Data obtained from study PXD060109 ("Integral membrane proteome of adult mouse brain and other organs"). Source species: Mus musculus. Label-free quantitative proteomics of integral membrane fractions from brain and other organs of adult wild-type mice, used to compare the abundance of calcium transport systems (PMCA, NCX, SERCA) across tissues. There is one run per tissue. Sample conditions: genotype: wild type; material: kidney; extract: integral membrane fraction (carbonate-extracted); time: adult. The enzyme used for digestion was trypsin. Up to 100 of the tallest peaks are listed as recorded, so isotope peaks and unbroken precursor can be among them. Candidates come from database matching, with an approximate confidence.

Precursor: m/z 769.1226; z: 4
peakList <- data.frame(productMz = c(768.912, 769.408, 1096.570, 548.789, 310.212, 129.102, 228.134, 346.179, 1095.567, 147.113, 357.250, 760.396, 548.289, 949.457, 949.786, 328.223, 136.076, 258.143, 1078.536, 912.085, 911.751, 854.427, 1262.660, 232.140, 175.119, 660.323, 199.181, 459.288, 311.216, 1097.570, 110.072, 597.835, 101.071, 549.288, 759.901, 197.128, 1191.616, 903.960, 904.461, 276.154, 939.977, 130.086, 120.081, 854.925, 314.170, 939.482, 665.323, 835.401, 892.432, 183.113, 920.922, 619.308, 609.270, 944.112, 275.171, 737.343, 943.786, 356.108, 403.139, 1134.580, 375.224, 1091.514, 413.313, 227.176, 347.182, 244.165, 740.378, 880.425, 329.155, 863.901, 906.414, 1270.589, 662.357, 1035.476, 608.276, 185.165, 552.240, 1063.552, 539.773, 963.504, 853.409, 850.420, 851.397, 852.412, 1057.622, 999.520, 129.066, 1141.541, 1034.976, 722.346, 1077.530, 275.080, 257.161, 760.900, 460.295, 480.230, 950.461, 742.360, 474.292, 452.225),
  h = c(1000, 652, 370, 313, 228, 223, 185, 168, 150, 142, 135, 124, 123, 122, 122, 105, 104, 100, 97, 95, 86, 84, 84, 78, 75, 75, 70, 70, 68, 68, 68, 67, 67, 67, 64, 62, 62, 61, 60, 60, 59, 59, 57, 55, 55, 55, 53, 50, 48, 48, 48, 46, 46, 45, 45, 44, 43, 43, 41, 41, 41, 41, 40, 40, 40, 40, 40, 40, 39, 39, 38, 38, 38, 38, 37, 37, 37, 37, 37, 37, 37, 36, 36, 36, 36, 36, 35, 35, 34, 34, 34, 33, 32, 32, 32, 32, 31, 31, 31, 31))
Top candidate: AGVLADDHLIEVNGE[Carbamidomethyl]NVENASHEEVVEK
Reliability: 60%
Competing matches: another sequence or form (40%)
Identified fragments: y1 = 147.113, y2 = 276.154, y3 = 375.224, y4 = 474.292, y10 = 1141.541, y11 = 1270.589, y13²⁺ = 742.360, y14²⁺ = 835.401, y15²⁺ = 863.901, y16²⁺ = 920.922, y18²⁺ = 1034.976, y19²⁺ = 1091.514, y24³⁺ = 911.751, y25³⁺ = 949.457, b2 = 129.066, b3 = 228.134, b11 = 1134.580, y1-H2O = 129.102, y1-NH3 = 130.086, y2-H2O = 258.143, y7-NH3 = 852.412, a2 = 101.071, immonium H = 110.072, y7-NH3 iso1 = 853.409, y24³⁺ iso1 = 912.085, y25³⁺ iso1 = 949.786, y18²⁺ iso1 = 1035.476